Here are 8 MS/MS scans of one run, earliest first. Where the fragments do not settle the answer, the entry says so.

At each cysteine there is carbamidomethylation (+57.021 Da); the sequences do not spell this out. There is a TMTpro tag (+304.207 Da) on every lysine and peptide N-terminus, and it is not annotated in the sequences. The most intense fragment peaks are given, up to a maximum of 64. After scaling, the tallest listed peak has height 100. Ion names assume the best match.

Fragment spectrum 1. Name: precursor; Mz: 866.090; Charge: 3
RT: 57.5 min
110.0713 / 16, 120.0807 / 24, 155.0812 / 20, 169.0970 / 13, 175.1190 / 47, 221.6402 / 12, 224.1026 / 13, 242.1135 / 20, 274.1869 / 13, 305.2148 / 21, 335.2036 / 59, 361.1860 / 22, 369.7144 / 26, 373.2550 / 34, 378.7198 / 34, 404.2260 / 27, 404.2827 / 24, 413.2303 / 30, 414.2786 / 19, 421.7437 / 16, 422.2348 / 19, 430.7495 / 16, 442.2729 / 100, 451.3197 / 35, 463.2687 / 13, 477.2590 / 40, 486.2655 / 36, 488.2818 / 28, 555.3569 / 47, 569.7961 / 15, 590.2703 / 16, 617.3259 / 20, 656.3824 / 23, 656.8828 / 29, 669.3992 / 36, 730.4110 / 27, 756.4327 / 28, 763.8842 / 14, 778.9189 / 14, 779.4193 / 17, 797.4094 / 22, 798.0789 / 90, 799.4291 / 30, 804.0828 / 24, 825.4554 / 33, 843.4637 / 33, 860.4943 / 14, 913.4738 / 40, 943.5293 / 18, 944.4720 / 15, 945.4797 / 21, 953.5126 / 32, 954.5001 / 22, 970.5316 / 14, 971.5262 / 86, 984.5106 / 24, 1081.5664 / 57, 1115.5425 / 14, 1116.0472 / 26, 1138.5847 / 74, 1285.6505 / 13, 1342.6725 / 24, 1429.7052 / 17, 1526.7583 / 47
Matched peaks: {"imm H": 110.0713, "imm F": 120.0807, "internal-GP": 155.0812, "internal-PA": 169.0970, "y1": 175.1190, "b1^2": 221.6402, "internal-PSG-18": 224.1026, "internal-PSG": 242.1135, "y2": 274.1869, "tag ion": 305.2148, "b3^2": 335.2036, "b4-18^2": 369.7144, "y3": 373.2550, "b4^2": 378.7198, "b5-18^2": 413.2303, "a1": 414.2786, "b5^2": 422.2348, "b1": 442.2729, "b6-18^2": 477.2590, "b6^2": 486.2655, "y4": 488.2818, "b2": 555.3569, "b8-17^2": 569.7961, "y10^2": 590.2703, "y5": 617.3259, "b3": 669.3992, "y6": 730.4110, "b4": 756.4327, "y15-98^2": 763.8842, "y7-98": 799.4291, "b5-18": 825.4554, "b5": 843.4637, "y8-98": 913.4738, "a6": 943.5293, "b6-18": 953.5126, "b6-17": 954.5001, "b6": 971.5262, "y9-98": 984.5106, "y10-98": 1081.5664, "b8-17": 1138.5847, "y12-98": 1285.6505, "b10-17": 1342.6725, "y14-98": 1429.7052, "y15-98": 1526.7583}
Likeliest peptide: HLNSSQPSGFGPANS(+79.97)LEDVVR selected as M+1
Confidence: confident, 99%
Protein's organism: Homo sapiens; Residues the ladder does not order: P7-G11, P12-S15

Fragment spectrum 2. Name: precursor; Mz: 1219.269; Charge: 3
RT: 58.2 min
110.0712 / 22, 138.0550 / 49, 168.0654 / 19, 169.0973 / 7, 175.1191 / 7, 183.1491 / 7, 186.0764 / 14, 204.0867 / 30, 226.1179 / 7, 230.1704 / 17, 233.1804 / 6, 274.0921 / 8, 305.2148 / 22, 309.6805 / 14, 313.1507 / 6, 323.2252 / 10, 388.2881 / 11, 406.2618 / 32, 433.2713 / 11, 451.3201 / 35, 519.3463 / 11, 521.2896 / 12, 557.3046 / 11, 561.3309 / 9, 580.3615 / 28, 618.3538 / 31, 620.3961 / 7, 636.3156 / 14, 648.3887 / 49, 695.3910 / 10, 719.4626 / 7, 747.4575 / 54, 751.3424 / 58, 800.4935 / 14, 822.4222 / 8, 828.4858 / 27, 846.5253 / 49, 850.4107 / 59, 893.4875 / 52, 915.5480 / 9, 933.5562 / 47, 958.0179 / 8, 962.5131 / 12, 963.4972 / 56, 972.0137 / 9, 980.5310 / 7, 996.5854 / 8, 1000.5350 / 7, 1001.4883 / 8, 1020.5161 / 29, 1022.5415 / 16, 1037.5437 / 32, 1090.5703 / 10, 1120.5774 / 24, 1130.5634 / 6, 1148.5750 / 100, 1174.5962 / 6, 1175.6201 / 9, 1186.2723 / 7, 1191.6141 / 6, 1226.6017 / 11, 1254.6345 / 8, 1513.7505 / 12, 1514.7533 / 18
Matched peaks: {"imm H": 110.0712, "tag ion": 305.2148, "internal-PSQ": 313.1507, "b1": 406.2618, "y1": 451.3201, "b2": 519.3463, "y2": 580.3615, "a3": 620.3961, "b3": 648.3887, "y3": 695.3910, "a4": 719.4626, "b4": 747.4575, "b5": 846.5253, "y5": 893.4875, "b6-18": 915.5480, "b6": 933.5562, "y6-98": 962.5131, "y7-98": 1090.5703, "y10-98": 1513.7505, "y10-98 iso1": 1514.7533}
Likeliest peptide: TLEVVSPSQSVTGSAGHTPYYQS(+79.97)PTDEK selected as M+2
Confidence: probable, 85%
Protein's organism: Homo sapiens; Residues the ladder does not order: P7-S23, P24-T25

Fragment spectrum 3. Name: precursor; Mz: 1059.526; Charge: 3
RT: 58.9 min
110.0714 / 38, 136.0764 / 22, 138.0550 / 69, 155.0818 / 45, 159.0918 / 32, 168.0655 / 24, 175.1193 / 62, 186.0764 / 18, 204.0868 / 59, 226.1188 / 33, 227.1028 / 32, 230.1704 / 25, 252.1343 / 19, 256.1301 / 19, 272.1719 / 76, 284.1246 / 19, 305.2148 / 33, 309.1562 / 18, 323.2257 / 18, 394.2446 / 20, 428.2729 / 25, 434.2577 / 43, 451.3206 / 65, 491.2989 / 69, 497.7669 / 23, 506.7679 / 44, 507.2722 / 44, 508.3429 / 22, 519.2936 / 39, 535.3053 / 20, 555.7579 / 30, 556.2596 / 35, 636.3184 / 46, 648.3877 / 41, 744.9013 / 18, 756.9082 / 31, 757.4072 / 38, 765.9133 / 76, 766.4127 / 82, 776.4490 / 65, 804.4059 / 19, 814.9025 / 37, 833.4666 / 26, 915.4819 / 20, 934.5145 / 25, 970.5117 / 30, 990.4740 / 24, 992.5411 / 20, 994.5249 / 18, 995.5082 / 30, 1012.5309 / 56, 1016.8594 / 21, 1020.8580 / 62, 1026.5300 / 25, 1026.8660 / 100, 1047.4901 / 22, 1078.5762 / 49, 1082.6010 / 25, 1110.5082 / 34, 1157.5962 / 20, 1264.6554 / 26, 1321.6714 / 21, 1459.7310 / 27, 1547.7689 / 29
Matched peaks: {"imm Y": 136.0764, "imm W": 159.0918, "y1": 175.1193, "internal-PPG": 252.1343, "internal-GPE": 284.1246, "tag ion": 305.2148, "internal-PGPG": 309.1562, "y3": 428.2729, "b1": 434.2577, "y9-98^2": 506.7679, "y9-98^2 iso1": 507.2722, "internal-PPGPGI": 519.2936, "b2": 535.3053, "y9^2": 555.7579, "y9^2 iso1": 556.2596, "b3": 648.3877, "y15-98^2": 765.9133, "y15-98^2 iso1": 766.4127, "b4": 776.4490, "y15^2": 814.9025, "b5": 833.4666, "y8-98": 915.4819, "b6": 934.5145, "y9-98": 1012.5309, "parent-98^3": 1026.5300, "parent-98^3 iso1": 1026.8660, "b8": 1078.5762, "y9": 1110.5082, "b9": 1264.6554, "b10": 1321.6714, "b12": 1547.7689}
Likeliest peptide: ETIQGTGSWGPEPPGPGIPPAYSS(+79.97)PRR selected as M+1
Confidence: likely, 65%
Lower-ranked matches: ETIQGTGSWGPEPPGPGIPPAYS(+79.97)SPRR selected as M+1 - unlikely, 35%
The peaks do not settle the modification site.
Protein's organism: Homo sapiens

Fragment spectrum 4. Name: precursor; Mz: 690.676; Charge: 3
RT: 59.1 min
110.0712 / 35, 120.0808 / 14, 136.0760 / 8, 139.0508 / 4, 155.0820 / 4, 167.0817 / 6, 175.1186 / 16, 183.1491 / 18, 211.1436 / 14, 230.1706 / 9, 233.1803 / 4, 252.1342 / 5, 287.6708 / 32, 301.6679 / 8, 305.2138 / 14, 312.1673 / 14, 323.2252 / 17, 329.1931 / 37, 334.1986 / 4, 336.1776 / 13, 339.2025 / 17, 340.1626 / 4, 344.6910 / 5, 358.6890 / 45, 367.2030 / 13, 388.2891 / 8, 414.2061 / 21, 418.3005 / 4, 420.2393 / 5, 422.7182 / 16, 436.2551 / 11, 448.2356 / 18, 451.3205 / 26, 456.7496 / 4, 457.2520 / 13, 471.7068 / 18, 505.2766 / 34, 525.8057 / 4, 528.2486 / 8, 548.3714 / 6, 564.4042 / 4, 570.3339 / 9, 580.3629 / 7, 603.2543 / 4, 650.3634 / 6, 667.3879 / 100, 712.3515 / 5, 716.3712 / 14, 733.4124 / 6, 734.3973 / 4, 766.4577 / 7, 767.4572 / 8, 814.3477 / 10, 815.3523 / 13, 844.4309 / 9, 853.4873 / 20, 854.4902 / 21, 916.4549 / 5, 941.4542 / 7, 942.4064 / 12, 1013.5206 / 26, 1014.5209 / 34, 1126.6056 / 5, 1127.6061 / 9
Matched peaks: {"y1": 175.1186, "tag ion": 305.2138, "y3-17": 312.1673, "y3": 329.1931, "y6^2": 334.1986, "internal-PLQ": 339.2025, "internal-PNQ": 340.1626, "b1": 436.2551, "y4": 457.2520, "b2-98": 505.2766, "y5": 570.3339, "b2": 603.2543, "y6-17": 650.3634, "y6": 667.3879, "b4-98": 716.3712, "y7": 766.4577, "y7 iso1": 767.4572, "b4": 814.3477, "b4 iso1": 815.3523, "b5-98": 844.4309, "y8": 853.4873, "y8 iso1": 854.4902, "b5": 942.4064, "y9": 1013.5206, "y9 iso1": 1014.5209, "y10": 1126.6056, "y10 iso1": 1127.6061}
Likeliest peptide: MS(+79.97)PNQLCSVPLQPGR selected as M+2
Confidence: confident, 99%
Protein's organism: Homo sapiens; Residues the ladder does not order: P3-N4, P13-G14

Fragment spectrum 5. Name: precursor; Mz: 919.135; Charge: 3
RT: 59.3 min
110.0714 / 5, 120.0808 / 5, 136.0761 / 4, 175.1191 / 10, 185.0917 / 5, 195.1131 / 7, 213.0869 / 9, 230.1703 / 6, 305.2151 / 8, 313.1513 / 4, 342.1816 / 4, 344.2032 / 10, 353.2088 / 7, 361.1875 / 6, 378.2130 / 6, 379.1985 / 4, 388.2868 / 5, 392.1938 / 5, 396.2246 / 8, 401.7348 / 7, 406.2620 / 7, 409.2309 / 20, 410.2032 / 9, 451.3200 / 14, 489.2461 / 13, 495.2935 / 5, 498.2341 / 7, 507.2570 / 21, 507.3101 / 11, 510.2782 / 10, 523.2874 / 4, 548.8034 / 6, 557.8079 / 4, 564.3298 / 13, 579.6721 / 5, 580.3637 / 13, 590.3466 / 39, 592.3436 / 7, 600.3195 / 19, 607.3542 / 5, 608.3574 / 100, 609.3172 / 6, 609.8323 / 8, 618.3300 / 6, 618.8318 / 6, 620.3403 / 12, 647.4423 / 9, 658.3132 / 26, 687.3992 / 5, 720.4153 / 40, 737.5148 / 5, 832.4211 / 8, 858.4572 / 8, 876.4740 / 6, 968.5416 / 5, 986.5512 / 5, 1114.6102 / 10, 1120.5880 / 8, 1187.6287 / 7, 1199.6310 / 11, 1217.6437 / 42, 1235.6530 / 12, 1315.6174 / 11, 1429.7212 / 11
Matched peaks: {"imm H": 110.0714, "imm F": 120.0808, "y1": 175.1191, "internal-PS": 185.0917, "internal-PP": 195.1131, "internal-PD": 213.0869, "tag ion": 305.2151, "internal-PSQ": 313.1513, "internal-PPF": 342.1816, "internal-PPPS": 379.1985, "b1": 406.2620, "y3": 409.2309, "internal-PPSQ": 410.2032, "internal-PPPSQ": 507.2570, "b2": 507.3101, "y4": 510.2782, "internal-PPSQI": 523.2874, "a3": 580.3637, "b3-18": 590.3466, "b3": 608.3574, "internal-PPPSQI": 620.3403, "y11^2": 658.3132, "b4-18": 687.3992, "y6": 720.4153, "y8-98": 876.4740, "b7-18": 968.5416, "b7": 986.5512, "b8": 1114.6102, "y10-98": 1120.5880, "y11-98": 1217.6437, "y11": 1315.6174, "y13-98": 1429.7212}
Likeliest peptide: TTTPPPSQIPDPPFSS(+79.97)PITPHR selected as M+1
Confidence: probable, 85%
Lower-ranked matches: TTTPPPSQIPDPPFS(+79.97)SPITPHR selected as M+1 - unlikely, 10%
The peaks do not settle the modification site.
Protein's organism: Homo sapiens; Residues the ladder does not order: P4-S7, I9-D11, P12-S16, P17-I18, P20-H21

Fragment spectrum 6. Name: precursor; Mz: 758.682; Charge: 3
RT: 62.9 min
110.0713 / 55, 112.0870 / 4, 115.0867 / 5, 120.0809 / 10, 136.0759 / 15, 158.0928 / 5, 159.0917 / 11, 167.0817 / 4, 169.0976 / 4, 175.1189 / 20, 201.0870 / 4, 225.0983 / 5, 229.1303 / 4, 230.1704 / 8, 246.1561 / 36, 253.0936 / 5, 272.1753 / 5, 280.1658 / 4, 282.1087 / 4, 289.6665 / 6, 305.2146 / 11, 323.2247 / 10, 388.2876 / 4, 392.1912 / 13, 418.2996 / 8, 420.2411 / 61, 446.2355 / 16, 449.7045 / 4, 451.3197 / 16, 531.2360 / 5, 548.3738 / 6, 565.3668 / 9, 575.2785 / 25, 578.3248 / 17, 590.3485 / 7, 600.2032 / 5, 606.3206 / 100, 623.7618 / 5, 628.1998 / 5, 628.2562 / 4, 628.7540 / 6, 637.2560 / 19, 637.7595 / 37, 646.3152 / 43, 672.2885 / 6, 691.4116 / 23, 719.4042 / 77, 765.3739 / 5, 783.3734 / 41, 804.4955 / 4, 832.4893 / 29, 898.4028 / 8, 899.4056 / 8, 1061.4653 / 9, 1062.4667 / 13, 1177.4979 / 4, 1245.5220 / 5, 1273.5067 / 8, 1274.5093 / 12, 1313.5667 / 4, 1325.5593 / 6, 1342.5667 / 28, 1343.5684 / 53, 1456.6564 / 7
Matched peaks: {"imm H": 110.0713, "imm R-17": 112.0870, "imm Y": 136.0759, "y1-17": 158.0928, "imm W": 159.0917, "y1": 175.1189, "internal-AE": 201.0870, "internal-DH-28": 225.0983, "y2-17": 229.1303, "y2": 246.1561, "internal-DH": 253.0936, "tag ion": 305.2146, "y7^2": 392.1912, "b1": 420.2411, "y4": 446.2355, "y8^2": 449.7045, "y9^2": 531.2360, "y5": 575.2785, "a2": 578.3248, "b2": 606.3206, "y6": 646.3152, "a3": 691.4116, "b3": 719.4042, "y7": 783.3734, "a4": 804.4955, "b4": 832.4893, "y8": 898.4028, "y8 iso1": 899.4056, "y9": 1061.4653, "y9 iso1": 1062.4667, "y11-98": 1245.5220, "y12-98": 1342.5667, "y12-98 iso1": 1343.5684}
Likeliest peptide: DWILPS(+79.97)DYDHAEAEAR selected as M+2
Confidence: confident, 99%
Protein's organism: Homo sapiens; Residues the ladder does not order: P5-D7, A13-E14

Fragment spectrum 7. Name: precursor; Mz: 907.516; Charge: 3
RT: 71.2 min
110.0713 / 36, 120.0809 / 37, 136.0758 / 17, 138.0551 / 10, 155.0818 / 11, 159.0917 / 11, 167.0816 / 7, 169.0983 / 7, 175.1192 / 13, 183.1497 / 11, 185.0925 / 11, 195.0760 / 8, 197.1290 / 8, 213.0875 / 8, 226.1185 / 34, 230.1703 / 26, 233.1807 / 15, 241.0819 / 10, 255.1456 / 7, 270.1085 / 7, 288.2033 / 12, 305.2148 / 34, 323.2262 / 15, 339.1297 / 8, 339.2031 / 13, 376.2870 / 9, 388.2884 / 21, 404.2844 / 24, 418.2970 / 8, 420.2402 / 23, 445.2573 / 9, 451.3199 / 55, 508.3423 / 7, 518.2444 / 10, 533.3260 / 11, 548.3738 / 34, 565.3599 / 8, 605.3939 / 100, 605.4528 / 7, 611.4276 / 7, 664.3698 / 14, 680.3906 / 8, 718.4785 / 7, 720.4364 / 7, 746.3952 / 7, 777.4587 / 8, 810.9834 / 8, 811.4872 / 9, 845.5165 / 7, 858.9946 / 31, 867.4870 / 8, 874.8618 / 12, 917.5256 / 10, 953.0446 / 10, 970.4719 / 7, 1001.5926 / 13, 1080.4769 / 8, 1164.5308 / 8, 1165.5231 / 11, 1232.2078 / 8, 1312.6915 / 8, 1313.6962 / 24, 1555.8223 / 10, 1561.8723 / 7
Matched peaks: {"tag ion": 305.2148, "internal-AIPG": 339.2031, "b1": 420.2402, "y1": 451.3199, "y2": 508.3423, "b2": 533.3260, "y3": 605.3939, "b3": 664.3698, "y4": 718.4785, "b10-98^2": 810.9834, "b10-98^2 iso1": 811.4872, "y7": 1001.5926}
Likeliest peptide: DIMLATGKLS(+79.97)PDAIPGK selected as M+1
Confidence: probable, 85%
Lower-ranked matches: DIMLAT(+79.97)GKLSPDAIPGK selected as M+1 - unlikely, 10%
The peaks do not settle the modification site.
Protein's organism: Homo sapiens; Residues the ladder does not order: L4-S10, P11-A13

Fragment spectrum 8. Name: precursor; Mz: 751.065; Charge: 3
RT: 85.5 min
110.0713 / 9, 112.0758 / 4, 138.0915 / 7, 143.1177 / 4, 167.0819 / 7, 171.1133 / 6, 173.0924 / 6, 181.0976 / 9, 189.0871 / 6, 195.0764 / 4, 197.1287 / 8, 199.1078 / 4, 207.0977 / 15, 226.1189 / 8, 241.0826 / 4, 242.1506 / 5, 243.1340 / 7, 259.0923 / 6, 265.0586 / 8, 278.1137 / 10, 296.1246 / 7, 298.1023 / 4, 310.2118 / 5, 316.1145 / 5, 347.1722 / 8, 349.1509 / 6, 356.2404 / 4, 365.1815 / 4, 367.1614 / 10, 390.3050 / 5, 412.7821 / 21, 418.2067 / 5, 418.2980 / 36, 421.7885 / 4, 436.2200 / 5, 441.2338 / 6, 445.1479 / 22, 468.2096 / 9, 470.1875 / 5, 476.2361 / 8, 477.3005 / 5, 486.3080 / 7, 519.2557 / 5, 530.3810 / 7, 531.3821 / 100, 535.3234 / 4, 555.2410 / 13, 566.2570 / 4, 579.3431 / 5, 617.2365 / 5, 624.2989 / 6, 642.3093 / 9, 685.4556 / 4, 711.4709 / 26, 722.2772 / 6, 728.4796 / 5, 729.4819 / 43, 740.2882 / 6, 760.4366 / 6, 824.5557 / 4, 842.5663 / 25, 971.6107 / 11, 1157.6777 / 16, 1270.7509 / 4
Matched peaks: {"internal-GL-28": 143.1177, "internal-GL": 171.1133, "internal-TA": 173.0924, "internal-PT-18": 181.0976, "y2-18": 189.0871, "internal-PT": 199.1078, "y2": 207.0977, "internal-EE-18": 241.0826, "internal-LQ": 242.1506, "internal-LE": 243.1340, "internal-EE": 259.0923, "internal-PS(+79.97)": 265.0586, "internal-EEG-18": 298.1023, "internal-EEG": 316.1145, "a1": 390.3050, "b1": 418.2980, "internal-PTLE": 441.2338, "y5": 476.2361, "b2": 531.3821, "y7-98": 642.3093, "b4-18": 711.4709, "y7-18": 722.2772, "b4": 729.4819, "y7": 740.2882, "b5-18": 824.5557, "b5": 842.5663, "b6": 971.6107, "b8": 1157.6777, "b9": 1270.7509}
Likeliest peptide: IIPTLEEGLQLPS(+79.97)PTATS
Confidence: probable, 95%
Protein's organism: Homo sapiens; Residues the ladder does not order: P3-T4, E7-G8, Q10-L11, P12-S13, P14-A16, T17-S18

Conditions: Sample source (organism): Homo sapiens. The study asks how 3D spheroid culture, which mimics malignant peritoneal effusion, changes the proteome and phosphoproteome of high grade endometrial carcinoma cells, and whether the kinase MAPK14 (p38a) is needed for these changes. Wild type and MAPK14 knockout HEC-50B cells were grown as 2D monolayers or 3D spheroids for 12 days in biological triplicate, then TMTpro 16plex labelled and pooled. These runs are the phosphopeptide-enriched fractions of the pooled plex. Experimental condition: strain: HEC-50B; material: cells; time: 12 days culture; extract: phosphopeptides (Fe-NTA enrichment); mixed conditions: wild type and MAPK14 knockout, 2D monolayer and 3D spheroid; fraction: 1. The digestion used trypsin. Instrument: Orbitrap Exploris 480, HCD.